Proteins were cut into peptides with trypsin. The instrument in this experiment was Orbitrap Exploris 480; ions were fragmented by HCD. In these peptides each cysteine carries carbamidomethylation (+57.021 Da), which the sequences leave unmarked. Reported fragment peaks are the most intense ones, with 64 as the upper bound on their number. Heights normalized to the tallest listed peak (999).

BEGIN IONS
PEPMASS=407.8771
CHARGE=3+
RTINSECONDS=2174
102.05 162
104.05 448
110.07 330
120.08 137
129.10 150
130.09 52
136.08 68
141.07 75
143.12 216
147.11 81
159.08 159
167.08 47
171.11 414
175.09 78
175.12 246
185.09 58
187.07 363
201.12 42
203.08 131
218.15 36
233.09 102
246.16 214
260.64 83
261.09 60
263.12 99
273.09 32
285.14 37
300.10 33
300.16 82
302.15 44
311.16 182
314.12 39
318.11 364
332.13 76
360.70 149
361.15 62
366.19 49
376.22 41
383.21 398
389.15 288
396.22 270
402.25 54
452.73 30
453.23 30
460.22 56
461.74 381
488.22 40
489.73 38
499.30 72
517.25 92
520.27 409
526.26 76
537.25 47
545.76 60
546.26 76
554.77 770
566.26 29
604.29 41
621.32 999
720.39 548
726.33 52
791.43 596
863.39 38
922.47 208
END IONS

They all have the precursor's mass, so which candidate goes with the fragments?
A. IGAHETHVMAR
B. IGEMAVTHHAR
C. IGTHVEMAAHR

Candidate B. How many b and y ions does each candidate match? 5 for A, 17 for B and 5 for C.

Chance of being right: 0.99
Fragment matches: {"y5": 621.32, "y10++": 554.77, "y7": 791.43, "y6": 720.39, "imm. M": 104.05, "b2": 171.11, "y4": 520.27, "y3": 383.21, "y8++": 461.74, "int GEM": 318.11, "int GE": 187.07, "imm. H": 110.07, "int GEMA": 389.15, "y7++": 396.22, "y1": 175.12, "a2": 143.12, "y2": 246.16, "y8": 922.47, "y5++": 311.16, "imm. E": 102.05, "int GE-CO": 159.08, "y6++": 360.70, "int MA": 203.08, "int EM-CO": 233.09, "y9-H2O++": 517.25, "y4++": 260.64, "b3": 300.16, "int MA-CO": 175.09, "int EMA": 332.13, "y10-H2O++ iso1": 546.26, "y9++": 526.26, "int EM": 261.09, "y10-H2O++": 545.76, "y3-NH3": 366.19, "int MAV": 302.15, "int VT": 201.12, "y5-NH3": 604.29, "int EMA-H2O": 314.12, "int GEM-H2O": 300.10, "y8-H2O++": 452.73, "y8-NH3++": 453.23}